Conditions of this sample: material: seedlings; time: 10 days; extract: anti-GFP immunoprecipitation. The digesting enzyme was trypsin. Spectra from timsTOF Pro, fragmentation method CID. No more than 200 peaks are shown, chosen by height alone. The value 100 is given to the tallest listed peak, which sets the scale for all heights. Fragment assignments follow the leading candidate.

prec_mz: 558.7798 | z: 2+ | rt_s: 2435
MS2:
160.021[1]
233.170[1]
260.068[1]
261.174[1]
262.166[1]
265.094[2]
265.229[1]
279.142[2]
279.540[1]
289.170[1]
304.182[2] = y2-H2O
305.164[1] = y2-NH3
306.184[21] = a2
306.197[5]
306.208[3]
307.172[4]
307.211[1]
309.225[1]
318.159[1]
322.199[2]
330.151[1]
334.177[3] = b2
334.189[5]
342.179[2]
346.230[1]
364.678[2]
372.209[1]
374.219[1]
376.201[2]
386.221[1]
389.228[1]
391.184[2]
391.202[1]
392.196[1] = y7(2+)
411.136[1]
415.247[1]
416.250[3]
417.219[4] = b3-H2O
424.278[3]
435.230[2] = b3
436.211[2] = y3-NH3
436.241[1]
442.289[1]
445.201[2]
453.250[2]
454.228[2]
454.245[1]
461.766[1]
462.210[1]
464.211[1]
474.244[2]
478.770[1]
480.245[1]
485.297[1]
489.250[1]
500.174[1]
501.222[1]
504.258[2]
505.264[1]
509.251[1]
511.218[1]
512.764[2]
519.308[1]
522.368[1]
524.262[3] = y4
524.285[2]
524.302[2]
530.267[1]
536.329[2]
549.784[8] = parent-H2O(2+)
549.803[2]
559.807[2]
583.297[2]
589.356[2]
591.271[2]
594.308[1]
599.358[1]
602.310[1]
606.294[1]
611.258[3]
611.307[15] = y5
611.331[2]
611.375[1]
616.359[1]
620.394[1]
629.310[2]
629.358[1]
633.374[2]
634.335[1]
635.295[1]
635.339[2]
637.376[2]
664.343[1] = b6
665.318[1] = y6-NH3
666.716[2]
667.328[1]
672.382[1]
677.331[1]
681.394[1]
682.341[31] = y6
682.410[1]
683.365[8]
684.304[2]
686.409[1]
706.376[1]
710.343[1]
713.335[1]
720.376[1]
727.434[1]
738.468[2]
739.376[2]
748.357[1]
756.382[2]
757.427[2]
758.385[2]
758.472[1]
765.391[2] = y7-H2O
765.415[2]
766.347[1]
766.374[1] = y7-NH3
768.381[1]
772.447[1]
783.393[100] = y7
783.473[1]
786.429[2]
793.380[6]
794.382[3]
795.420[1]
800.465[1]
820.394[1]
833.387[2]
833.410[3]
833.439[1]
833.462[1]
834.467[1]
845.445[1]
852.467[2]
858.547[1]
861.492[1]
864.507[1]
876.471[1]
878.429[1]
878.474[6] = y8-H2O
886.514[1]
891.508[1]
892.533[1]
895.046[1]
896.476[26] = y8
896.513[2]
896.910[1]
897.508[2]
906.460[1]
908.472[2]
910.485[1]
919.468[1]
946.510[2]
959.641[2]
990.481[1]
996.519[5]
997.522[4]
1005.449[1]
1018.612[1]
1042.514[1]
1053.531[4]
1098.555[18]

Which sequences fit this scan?
[Carbamidomethyl]-YLTASAMFR
Confidence: probable, 85%

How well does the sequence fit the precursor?
The m/z calculates to 558.7790, so the error is +1.5 ppm.

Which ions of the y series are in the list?
y4, y5, y6, y7 and y8.

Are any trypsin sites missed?
None were missed.

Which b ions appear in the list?
b2, b3 and b6.